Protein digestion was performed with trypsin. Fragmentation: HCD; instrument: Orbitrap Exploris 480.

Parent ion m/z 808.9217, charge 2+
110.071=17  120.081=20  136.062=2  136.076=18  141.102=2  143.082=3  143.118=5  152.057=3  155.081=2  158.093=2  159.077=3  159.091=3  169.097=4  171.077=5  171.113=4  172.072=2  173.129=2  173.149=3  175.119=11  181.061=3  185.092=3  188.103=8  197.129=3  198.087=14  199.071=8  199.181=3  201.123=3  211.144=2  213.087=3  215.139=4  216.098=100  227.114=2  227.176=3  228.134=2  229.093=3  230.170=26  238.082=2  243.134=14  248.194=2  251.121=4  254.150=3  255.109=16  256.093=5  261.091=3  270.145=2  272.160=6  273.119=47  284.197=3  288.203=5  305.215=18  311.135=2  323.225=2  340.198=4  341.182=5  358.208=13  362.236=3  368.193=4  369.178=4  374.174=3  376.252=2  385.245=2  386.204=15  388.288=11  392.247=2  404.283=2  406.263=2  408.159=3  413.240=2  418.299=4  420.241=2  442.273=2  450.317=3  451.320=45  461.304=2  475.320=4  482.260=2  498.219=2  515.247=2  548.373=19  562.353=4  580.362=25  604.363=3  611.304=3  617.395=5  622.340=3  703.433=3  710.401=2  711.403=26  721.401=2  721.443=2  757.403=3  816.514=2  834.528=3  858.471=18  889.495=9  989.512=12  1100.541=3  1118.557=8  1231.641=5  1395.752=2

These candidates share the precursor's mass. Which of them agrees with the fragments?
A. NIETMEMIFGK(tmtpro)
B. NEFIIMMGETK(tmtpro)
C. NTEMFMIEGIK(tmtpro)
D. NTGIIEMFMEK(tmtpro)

D. Ion matches (b and y): 2 for A, 1 for B, 2 for C and 10 for D.

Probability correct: 0.99
Peaks accounted for: 216.10 b2 | 273.12 b3 | 451.32 y1 | 711.40 y3 | 580.36 y2 | 120.08 Imm-F | 858.47 y4 | 305.22 whole tag | 255.11 b3-H2O | 386.20 b4 | 198.09 b2-H2O | 243.13 int IE | 358.21 a4 | 989.51 y5 | 188.10 a2 | 199.07 b2-NH3 | 1118.56 y6 | 272.16 int TGI | 143.12 int GI-CO | 256.09 b3-NH3 | 1231.64 y7 | 368.19 b4-H2O | 562.35 y2-H2O | 215.14 int IE-CO | 369.18 b4-NH3 | 171.11 int GI | 374.17 int IEM | 1100.54 y6-H2O | 199.18 int II-CO | 611.30 b6-NH3 | 159.08 int TG | 284.20 int GII | 408.16 int EMF | 254.15 int TGI-H2O | 227.18 int II | 261.09 int EM | 385.25 int TGII | 482.26 b5-NH3 | 413.24 int GIIE